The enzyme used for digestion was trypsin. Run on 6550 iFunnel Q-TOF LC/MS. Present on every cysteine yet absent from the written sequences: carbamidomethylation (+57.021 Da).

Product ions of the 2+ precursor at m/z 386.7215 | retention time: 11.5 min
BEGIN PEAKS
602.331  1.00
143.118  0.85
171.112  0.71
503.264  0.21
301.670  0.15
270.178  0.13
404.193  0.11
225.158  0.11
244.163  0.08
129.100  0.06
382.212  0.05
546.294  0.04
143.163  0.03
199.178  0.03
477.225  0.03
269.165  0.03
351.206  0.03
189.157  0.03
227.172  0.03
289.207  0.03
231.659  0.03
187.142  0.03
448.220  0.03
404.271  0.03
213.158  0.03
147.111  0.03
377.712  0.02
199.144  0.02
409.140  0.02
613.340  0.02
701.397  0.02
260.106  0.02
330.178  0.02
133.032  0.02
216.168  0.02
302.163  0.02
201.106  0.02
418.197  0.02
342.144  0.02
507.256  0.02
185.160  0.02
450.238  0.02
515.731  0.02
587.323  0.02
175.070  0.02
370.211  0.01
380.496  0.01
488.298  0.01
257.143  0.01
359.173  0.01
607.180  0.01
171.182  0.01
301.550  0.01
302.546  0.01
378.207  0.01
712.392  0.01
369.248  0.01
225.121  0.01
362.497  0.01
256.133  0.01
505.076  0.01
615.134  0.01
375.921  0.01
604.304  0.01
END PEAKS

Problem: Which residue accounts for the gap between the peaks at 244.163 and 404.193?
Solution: gap=160.030; residue=cysteine (C) with carbamidomethylation; residue mass=160.031

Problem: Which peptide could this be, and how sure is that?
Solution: AVVVCPK, probability 0.99

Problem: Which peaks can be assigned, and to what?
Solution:
602.331 → y(5)
143.118 → a(2)
171.112 → b(2)
503.264 → y(4)
301.670 → y(5)(2+)
270.178 → b(3)
404.193 → y(3)
244.163 → y(2)
129.100 → y(1)-H2O
351.206 → y(6)(2+)
147.111 → y(1)
377.712 → parent-H2O(2+)
199.144 → int(VV)
701.397 → y(6)
260.106 → int(VC)
359.173 → int(VVC)
378.207 → parent-NH3(2+)
369.248 → b(4)

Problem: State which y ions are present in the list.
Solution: y1, y2, y3, y4, y5 and y6.